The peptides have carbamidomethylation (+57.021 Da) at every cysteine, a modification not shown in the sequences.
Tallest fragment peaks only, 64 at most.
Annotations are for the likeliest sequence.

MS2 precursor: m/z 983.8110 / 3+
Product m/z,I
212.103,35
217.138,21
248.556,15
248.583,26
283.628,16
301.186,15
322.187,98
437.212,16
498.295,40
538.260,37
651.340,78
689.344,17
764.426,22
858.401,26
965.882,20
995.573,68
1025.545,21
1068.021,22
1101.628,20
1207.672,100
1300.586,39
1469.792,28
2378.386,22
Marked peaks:
217.14,a2
322.19,y2
437.21,y3
538.26,y4
651.34,y5
764.43,y6
1025.55,y8
1300.59,y10
Likeliest peptide: LMTFSLPSLNSIMDVDCNFLLTDFR (strong)
Mods: only the fixed ones
Calculated monoisotopic mass: 2948.4122 Da
Error: -0.4 ppm
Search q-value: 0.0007
Protein: V-SNARE coiled-coil homology domain-containing protein (NEMVEDRAFT_v1g248457, A7T154)
Location: 716-740
Protein's organism: Nematostella vectensis
Neutral mass: 2948.411 Da
Residues whose order the peaks leave open: L1-V15, D16-C17, N18-F19, F24-R25

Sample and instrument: Organism(s): Nematostella vectensis. The study compares proteomes, especially toxin abundances, across life stages of the sea anemone Nematostella vectensis. Unfertilized eggs (4 replicates) were re-run separately from other stages to avoid carry-over of abundant adult toxins, and one adult female sample was re-run for comparability with the earlier dataset. Digest: trypsin. Spectra from Q Exactive. Fragment peaks have been charge-reduced to 1+ wherever their charge could be determined.